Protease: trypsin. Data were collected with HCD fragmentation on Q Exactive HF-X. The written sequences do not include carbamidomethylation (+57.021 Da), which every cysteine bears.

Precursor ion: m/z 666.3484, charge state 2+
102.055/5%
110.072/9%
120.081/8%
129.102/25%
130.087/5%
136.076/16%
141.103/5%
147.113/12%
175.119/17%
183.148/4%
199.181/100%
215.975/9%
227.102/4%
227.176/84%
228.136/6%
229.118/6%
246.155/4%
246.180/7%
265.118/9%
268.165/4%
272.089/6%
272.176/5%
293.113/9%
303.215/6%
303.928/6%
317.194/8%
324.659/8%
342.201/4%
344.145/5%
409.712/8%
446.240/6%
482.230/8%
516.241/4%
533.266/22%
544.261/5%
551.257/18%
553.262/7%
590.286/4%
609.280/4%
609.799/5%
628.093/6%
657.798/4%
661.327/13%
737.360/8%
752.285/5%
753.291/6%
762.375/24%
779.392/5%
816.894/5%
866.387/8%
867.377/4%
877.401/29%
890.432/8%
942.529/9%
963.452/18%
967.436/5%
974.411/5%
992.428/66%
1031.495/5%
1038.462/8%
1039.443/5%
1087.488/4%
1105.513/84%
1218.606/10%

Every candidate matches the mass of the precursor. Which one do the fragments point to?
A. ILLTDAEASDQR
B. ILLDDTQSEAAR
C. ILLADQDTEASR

Answer: B

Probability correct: 90%
Marked peaks: 175.119: y1 | 246.155: y2 | 317.194: y3 | 446.240: y4 | 533.266: y5 | 661.327: y6 | 762.375: y7 | 877.401: y8 | 992.428: y9 | 1105.513: y10 | 553.262: y10²⁺ | 1218.606: y11 | 609.799: y11²⁺ | 227.176: b2 | 516.241: y5-NH3 | 974.411: y9-H2O | 199.181: a2 | 229.118: LD internal | 342.201: LLD internal | 344.145: LDD internal | 102.055: imm(E)